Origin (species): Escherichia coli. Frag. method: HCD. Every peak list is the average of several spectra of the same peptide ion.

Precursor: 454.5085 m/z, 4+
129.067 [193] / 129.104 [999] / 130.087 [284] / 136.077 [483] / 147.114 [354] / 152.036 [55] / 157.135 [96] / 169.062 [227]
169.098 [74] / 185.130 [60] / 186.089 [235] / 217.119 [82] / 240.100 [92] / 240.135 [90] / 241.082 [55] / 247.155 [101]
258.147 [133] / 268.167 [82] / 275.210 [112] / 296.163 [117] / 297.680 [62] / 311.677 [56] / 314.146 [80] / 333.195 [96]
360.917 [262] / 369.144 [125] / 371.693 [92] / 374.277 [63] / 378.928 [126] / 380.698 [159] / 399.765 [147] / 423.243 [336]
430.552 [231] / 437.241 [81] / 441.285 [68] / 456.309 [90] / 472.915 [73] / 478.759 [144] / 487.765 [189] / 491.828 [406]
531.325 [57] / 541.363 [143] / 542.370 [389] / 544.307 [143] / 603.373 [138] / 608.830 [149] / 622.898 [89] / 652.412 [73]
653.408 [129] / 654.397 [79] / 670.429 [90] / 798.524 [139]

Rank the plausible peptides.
{"GQQEQYVALKQPAVKK": "secure, 99%"}

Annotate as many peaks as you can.
129.104 y1-H2O; 130.087 y1-NH3; 136.077 imm. Y; 147.114 y1; 157.135 int. AL-CO; 169.062 b2-NH3; 169.098 int. PA; 185.130 int. AL; 186.089 b2; 268.167 int. PAV; 275.210 y2; 314.146 b3; 374.277 y3; 399.765 y7(2+); 441.285 int. ALKQ; 456.309 y8(2+); 491.828 y9(2+); 541.363 y10(2+); 542.370 y5; 622.898 y11(2+); 653.408 y6-NH3; 670.429 y6; 798.524 y7

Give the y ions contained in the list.
y1, y2, y3, y5, y6, y7, y8, y9, y10 and y11.